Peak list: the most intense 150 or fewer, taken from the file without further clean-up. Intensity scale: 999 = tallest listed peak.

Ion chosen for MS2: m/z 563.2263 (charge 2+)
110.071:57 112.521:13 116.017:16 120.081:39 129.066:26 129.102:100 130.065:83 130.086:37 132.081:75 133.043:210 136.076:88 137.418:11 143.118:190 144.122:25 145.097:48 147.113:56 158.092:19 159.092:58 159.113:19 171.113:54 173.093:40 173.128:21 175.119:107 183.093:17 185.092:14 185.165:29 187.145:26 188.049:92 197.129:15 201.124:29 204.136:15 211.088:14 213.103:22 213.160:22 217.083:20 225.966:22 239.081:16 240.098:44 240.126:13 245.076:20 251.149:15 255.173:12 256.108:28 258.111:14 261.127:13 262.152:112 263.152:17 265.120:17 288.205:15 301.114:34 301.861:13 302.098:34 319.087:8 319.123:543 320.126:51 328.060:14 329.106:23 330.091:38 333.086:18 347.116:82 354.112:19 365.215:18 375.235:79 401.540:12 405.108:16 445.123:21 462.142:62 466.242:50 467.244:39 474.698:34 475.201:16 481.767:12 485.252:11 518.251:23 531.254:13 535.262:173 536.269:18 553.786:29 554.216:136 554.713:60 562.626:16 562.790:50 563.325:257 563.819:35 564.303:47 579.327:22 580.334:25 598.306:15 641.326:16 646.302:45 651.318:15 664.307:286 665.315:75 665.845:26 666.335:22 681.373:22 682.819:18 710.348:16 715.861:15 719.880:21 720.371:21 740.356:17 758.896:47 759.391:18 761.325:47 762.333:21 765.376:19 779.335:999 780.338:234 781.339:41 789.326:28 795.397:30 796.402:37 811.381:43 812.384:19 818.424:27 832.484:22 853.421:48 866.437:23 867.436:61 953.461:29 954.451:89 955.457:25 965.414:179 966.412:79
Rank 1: C(cam)WDEC(cam)LSR (very strong, 99%)
PTMs: carbamidomethylation on C1 and carbamidomethylation on C5 | Intensity explained: 56% | Residues whose order the peaks leave open: none
Matched peaks:
175.119 → y1
262.152 → y2
375.235 → y3
535.262 → y4
664.307 → y5
779.335 → y6
965.414 → y7
347.116 → b2
462.142 → b3
158.092 → y1-NH3
646.302 → y5-H2O
761.325 → y6-H2O
474.698 → y7-NH3++
329.106 → b2-H2O
133.043 → a1
319.123 → a2
554.216 → parent-H2O++
173.128 → internal-LS-CO
201.124 → internal-LS
217.083 → internal-DE-CO
245.076 → internal-DE
405.108 → internal-DEC(cam)
159.092 → W immonium
263.152 → y2 13C
320.126 → a2 13C
475.201 → y7-NH3++ 13C
536.269 → y4 13C
554.713 → parent-H2O++ 13C
665.315 → y5 13C
762.333 → y6-H2O 13C
780.338 → y6 13C
781.339 → y6 13C2
966.412 → y7 13C
Probably co-isolated: EQADTIGSFR [z=2] - b2 258.111, y4 466.242, y5 579.327, y7 795.397, y8 866.437

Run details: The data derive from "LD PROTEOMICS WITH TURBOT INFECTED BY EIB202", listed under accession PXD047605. Sample: Scophthalmus maximus. Liver homogenised in sucrose buffer, lipid droplets purified by ultracentrifugation and washing, proteins extracted; 4D label-free LC-MS/MS on Q Exactive HF. Recorded for this sample: material: liver lipid droplets; time: 48 hours post-injection; treatment: PBS injection (control). Enzymatic digestion was performed using trypsin. The fragmentation method was HCD, and the measurements were made on Q Exactive HF.